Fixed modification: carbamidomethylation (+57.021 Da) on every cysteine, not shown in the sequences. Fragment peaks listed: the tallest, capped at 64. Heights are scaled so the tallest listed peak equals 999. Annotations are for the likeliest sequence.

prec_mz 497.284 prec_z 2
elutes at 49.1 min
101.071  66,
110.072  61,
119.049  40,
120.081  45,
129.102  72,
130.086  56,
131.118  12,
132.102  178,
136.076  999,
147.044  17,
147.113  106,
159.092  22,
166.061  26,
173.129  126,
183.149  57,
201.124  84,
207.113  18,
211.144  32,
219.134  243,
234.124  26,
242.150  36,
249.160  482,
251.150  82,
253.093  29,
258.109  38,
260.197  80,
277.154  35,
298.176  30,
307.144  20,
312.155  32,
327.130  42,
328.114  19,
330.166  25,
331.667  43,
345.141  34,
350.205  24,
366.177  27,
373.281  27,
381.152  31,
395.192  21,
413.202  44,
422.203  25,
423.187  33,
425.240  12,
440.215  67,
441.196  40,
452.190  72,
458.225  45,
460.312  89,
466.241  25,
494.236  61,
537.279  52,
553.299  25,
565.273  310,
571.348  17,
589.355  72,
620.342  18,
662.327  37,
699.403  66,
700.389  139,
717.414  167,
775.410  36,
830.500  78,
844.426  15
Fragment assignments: y1 at 147.113; y2 at 260.197; y3 at 373.281; y4 at 460.312; y5 at 589.355; y6 at 717.414; y7 at 830.500; b2 at 277.154; y1-H2O at 129.102; y1-NH3 at 130.086; y5-H2O at 571.348; y6-H2O at 699.403; y6-NH3 at 700.389; y6-H2O²⁺ at 350.205; a2 at 249.160; int. SL-CO at 173.129; int. SL at 201.124; int. LQ at 242.150; int. QE at 258.109; int. ESL-H2O at 312.155; int. QES-H2O at 327.130; int. ESL at 330.166; int. QES at 345.141; int. LQES at 458.225; imm. Q at 101.071; imm. Y at 136.076
Matches:
1. YLQESLLK | high
PTMs: none
Chemical formula: C46H76N10O14
Theoretical neutral mass: 992.5542 Da
Intensity explained: 61%
Bond coverage: 7 of 7
Protein match: Laminin subunit alpha-1 (LAMA1, P25391)
Position in protein: 1600-1607
Organism: Homo sapiens
Residues the ladder does not order: none

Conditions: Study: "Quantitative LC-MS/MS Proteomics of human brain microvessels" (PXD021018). The sample was obtained from Homo sapiens. Sample details: material: brain microvessels; extract: tryptic peptides (FASP). The digest was prepared with trypsin. Mass spectrometer: Q Exactive HF. Fragmentation method: HCD.